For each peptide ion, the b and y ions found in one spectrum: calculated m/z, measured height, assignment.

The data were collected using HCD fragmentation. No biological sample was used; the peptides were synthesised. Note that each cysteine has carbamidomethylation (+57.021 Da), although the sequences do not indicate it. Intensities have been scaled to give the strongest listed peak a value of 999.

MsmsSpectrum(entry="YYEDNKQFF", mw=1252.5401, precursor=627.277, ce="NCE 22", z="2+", mzs=np.array([166.09, 313.15, 327.13, 441.21, 456.18, 464.21, 471.20, 544.74, 545.75, 569.31, 571.20, 683.35, 685.25, 798.38, 813.34, 927.42, 941.40, 1088.47, 1090.48]), intensities=np.array([340, 340, 539, 30, 130, 20, 80, 310, 100, 50, 70, 100, 40, 300, 100, 999, 460, 300, 170]), label=["y1", "y2", "b2", "y3", "b3", "y7(2+)", "b7(2+)", "b8(2+)", "y8(2+)", "y4", "b4", "y5", "b5", "y6", "b6", "y7", "b7", "b8", "y8"])

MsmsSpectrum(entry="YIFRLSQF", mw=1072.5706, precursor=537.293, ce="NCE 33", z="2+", mzs=np.array([166.09, 277.15, 580.32, 650.36, 797.43, 908.50, 910.51]), intensities=np.array([280, 120, 80, 70, 999, 170, 140]), label=["y1", "b2", "b4", "y5", "y6", "b7", "y7"])

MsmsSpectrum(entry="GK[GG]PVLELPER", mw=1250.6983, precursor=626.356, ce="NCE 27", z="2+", mzs=np.array([300.17, 401.21, 476.78, 496.29, 514.30, 609.37, 643.34, 738.41, 756.43, 851.50, 855.49, 952.55]), intensities=np.array([270, 40, 200, 20, 40, 20, 50, 10, 100, 10, 20, 999]), label=["b2", "y3", "y8(2+)", "b4", "y4", "b5", "y5", "b6", "y6", "b7", "y7", "y8"])

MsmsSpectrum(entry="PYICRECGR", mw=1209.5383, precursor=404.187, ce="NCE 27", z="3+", mzs=np.array([261.12, 392.17, 419.18, 475.72, 521.21, 557.25]), intensities=np.array([40, 20, 100, 559, 10, 999]), label=["b2", "y3", "y6(2+)", "y7(2+)", "y4", "y8(2+)"])

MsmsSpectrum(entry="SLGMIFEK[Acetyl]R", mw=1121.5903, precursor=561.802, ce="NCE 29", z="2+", mzs=np.array([175.12, 201.12, 258.14, 311.17, 345.22, 367.71, 389.19, 433.23, 474.27, 502.27, 518.29, 621.34, 734.42, 865.46, 922.48]), intensities=np.array([50, 260, 480, 10, 110, 60, 150, 10, 210, 30, 10, 899, 619, 130, 999]), label=["y1", "b2", "b3", "y4(2+)", "y2", "y5(2+)", "b4", "y6(2+)", "y3", "b5", "y8(2+)", "y4", "y5", "y6", "y7"])

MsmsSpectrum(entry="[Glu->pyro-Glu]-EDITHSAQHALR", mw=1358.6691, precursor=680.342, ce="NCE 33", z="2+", mzs=np.array([175.12, 288.20, 340.15, 359.24, 391.72, 441.20, 460.25, 496.30, 501.23, 510.77, 567.31, 578.26, 593.29, 624.36, 665.29, 695.39, 736.33, 782.43, 864.38, 919.49, 1001.44, 1020.53, 1072.48, 1185.56]), intensities=np.array([230, 80, 50, 130, 30, 150, 440, 230, 80, 240, 100, 180, 30, 220, 120, 380, 70, 999, 100, 320, 70, 70, 70, 40]), label=["y1", "y2", "b3", "y3", "y7(2+)", "b4", "y8(2+)", "y4", "b9(2+)", "y9(2+)", "y10(2+)", "b5", "b11(2+)", "y5", "b6", "y6", "b7", "y7", "b8", "y8", "b9", "y9", "b10", "b11"])